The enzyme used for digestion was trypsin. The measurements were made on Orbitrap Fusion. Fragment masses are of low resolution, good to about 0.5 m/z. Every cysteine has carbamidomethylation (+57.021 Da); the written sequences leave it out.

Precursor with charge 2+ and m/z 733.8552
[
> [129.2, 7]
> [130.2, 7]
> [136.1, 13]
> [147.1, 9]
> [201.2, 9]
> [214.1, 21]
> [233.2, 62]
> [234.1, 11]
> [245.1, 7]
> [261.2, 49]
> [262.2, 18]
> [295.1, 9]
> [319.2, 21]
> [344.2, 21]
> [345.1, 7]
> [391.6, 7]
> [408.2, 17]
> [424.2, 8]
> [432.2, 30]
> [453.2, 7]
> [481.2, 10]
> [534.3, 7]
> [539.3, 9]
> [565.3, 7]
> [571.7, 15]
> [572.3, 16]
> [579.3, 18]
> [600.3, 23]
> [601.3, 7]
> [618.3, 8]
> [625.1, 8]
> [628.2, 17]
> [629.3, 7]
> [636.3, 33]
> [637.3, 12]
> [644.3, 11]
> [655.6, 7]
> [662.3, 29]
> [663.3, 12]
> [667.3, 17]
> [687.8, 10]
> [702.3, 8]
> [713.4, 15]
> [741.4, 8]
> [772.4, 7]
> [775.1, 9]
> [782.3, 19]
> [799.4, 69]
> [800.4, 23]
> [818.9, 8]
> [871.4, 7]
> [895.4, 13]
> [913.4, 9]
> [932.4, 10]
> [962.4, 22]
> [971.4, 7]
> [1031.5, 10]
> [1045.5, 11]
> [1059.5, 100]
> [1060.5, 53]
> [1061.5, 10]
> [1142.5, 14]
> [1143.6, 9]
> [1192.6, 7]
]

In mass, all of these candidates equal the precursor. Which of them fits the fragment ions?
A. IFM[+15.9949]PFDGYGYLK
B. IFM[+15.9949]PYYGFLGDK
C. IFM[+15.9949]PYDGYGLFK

B, sequence IFM[+15.9949]PYYGFLGDK.

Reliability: almost certain
Peak identities: 147.1 (y1) | 319.2 (y3) | 432.2 (y4) | 579.3 (y5) | 636.3 (y6) | 799.4 (y7) | 962.4 (y8) | 1059.5 (y9) | 261.2 (b2) | 408.2 (b3) | 129.2 (y1-H2O) | 245.1 (y2-NH3) | 618.3 (y6-H2O) | 782.3 (y7-NH3) | 871.4 (b7-NH3) | 233.2 (a2) | 136.1 (Y immonium) | 637.3 (y6 isotope) | 800.4 (y7 isotope) | 1060.5 (y9 isotope)